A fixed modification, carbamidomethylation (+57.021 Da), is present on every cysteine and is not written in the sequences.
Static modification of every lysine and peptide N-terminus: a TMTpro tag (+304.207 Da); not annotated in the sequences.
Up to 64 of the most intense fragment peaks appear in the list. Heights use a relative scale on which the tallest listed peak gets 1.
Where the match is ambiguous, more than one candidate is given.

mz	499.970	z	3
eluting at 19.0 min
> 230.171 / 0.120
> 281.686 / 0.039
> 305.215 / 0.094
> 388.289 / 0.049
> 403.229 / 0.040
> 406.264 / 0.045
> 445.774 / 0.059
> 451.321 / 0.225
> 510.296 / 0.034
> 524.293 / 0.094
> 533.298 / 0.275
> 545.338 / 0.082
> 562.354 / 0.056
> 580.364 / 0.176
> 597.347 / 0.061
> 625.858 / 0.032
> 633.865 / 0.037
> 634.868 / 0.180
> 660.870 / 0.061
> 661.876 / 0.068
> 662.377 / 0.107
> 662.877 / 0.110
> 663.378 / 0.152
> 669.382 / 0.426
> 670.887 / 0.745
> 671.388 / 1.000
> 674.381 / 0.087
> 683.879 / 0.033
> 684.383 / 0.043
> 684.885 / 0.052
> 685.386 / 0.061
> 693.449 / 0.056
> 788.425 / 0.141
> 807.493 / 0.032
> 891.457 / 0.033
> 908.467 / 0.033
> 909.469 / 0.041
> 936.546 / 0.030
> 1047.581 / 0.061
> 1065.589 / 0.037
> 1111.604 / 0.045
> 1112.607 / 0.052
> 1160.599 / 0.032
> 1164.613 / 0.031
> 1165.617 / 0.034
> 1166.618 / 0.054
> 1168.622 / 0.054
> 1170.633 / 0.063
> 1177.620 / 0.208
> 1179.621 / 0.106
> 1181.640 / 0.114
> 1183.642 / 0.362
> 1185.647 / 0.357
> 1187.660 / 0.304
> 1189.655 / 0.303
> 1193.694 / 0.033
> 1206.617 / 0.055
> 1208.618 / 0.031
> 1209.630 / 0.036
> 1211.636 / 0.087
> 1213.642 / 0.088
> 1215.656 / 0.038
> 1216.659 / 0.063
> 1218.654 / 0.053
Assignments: 451.321 is y(1), 580.364 is y(2), 788.425 is b(4)-NH3, 305.215 is whole tag, 524.293 is b(6)++, 674.381 is b(3)-NH3, 545.338 is b(2)-NH3, 1047.581 is b(6), 693.449 is y(3), 562.354 is y(2)-H2O, 406.264 is b(1), 403.229 is b(4)++, 281.686 is b(2)++, 807.493 is y(4)
Best candidate: TRENLEK [almost certain]
Modifications: only the fixed ones | Explained intensity: 16% | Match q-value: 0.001 | Source protein: Caveolae-associated protein 1 (Cavin1, O54724) | Taxon: Mus musculus | Stretches of unproven order: none

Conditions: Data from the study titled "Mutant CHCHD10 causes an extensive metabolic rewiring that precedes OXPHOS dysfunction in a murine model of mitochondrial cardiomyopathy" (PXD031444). This one is from Mus musculus. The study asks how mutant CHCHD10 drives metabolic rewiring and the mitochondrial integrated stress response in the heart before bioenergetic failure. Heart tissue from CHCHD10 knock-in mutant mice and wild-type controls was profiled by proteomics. The sample: material: heart. Digestion enzyme: trypsin. The peptide ions were fragmented by HCD; the mass spectrometer was Orbitrap Fusion Lumos.